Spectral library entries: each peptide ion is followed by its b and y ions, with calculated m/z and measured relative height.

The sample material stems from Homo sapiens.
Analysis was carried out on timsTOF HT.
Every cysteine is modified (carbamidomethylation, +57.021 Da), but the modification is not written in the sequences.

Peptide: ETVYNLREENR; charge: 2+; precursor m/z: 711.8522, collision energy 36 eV
231.098;39 b2+
289.162;40 y2+
330.166;48 b3+
418.204;29 y3+
547.247;40 y4+
607.272;14 b5+
703.348;100 y5+
1005.500;48 b8+
1093.538;16 y8+
1134.543;17 b9+
1248.585;23 b10+

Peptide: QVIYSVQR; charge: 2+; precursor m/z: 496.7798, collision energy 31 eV
303.178;22 y2+
341.218;66 b3+
402.246;73 y3+
489.278;100 y4+
652.341;42 y5+
765.425;60 y6+
864.494;35 y7+

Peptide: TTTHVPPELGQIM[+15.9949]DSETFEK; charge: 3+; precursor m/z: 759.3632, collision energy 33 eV
276.155;10 y2+
423.224;22 y3+
432.217;39 b8++
441.209;54 b4+
488.759;42 b9++
501.708;27 y8++
517.269;27 b10++
524.271;20 y4+
540.278;32 b5+
558.250;100 y9++
581.299;29 b11++
622.279;23 y10++
637.330;25 b6+
637.841;33 b12++
650.790;42 y11++
653.314;11 y5+
707.332;27 y12++
711.358;54 b13++
740.346;23 y6+
768.872;29 b14++
820.380;29 y14++
855.373;28 y7+
863.426;27 b8+
868.906;24 y15++
918.440;25 y16++
927.433;26 b17++
976.510;32 b9+
1002.408;11 y8+
1033.531;35 b10+
1037.494;21 y18++
1065.488;19 b19++
1115.493;25 y9+
1161.590;37 b11+
1274.674;12 b12+
1300.573;10 y11+

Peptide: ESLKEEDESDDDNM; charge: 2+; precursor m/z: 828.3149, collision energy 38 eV
379.128;54 y3+
716.346;73 b6+
831.373;100 b7+
940.284;86 y8+
960.416;93 b8+
1047.448;40 b9+
1162.475;25 b10+
1392.529;56 b12+

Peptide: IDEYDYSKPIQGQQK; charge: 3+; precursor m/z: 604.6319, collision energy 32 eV
358.161;34 b3+
460.251;28 y4+
507.291;100 y9++
588.310;60 y5+
588.822;98 y10++
636.251;71 b5+
646.336;72 y11++
701.394;25 y6+
792.389;100 y13++
798.447;42 y7+
849.902;75 y14++
926.542;38 y8+

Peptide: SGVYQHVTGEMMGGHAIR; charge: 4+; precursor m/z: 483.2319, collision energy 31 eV
359.240;35 y3+
371.195;57 y7++
436.715;31 y8++
496.299;85 y4+
501.236;38 y9++
553.320;48 y5+
580.271;70 y11++
610.342;100 y6+
698.335;31 y13++
741.382;38 y7+
872.423;37 y8+
872.426;63 b8+
1058.487;61 y10+
1058.490;50 b10+
1159.535;28 y11+

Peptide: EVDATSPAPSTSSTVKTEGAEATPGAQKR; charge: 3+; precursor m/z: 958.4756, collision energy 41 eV
516.230;28 b5+
603.262;46 b6+
656.384;24 y6+
771.352;28 b8+
830.407;57 b17++
957.511;38 y9+
1023.479;36 b21++
1136.082;50 y23++
1143.516;100 b12+
1179.598;38 y24++
1230.122;33 y25++

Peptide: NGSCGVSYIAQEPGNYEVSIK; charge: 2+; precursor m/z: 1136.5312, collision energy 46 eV
446.297;38 y4+
575.224;90 b6+
825.320;100 b8+
938.404;80 b9+
1006.520;53 y9+
1009.441;62 b10+
1137.499;90 b11+
1263.622;72 y11+
1266.542;51 b12+
1334.659;67 y12+

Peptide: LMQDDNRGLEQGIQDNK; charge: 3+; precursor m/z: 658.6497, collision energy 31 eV
245.132;100 b2+
261.156;29 y2+
373.190;41 b3+
376.183;33 y3+
504.241;29 y4+
522.251;56 b9++
617.325;18 y5+
674.347;52 y6+
686.352;35 y12++
743.866;37 y13++
801.379;32 y14++
802.405;31 y7+
857.397;32 b15++
865.409;90 y15++
914.418;16 b16++
930.929;34 y16++
931.448;33 y8+
1172.536;29 b10+

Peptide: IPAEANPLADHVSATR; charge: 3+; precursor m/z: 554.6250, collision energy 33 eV
211.144;50 b2+
335.685;39 y6++
347.204;15 y3+
434.236;41 y4+
482.261;23 b5+
533.304;100 y5+
533.786;50 y10++
590.807;43 y11++
596.304;24 b6+
626.326;38 y12++
670.363;20 y6+
690.847;20 y13++
726.365;38 y14++
774.892;26 y15++
785.390;11 y7+
856.427;33 y8+
877.478;30 b9+
969.511;16 y9+
1066.564;9 y10+
1180.607;14 y11+
1380.687;14 y13+

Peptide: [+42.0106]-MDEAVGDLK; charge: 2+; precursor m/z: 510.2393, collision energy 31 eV
260.197;71 y2+
375.224;92 y3+
432.245;43 y4+
531.314;100 y5+
602.351;57 y6+
846.420;31 y8+

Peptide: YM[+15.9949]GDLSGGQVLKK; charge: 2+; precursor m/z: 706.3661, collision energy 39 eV
275.208;52 y2+
311.106;86 b2+
368.127;100 b3+
388.292;34 y3+
483.154;56 b4+
729.462;34 y7+
816.494;49 y8+
1101.626;97 y11+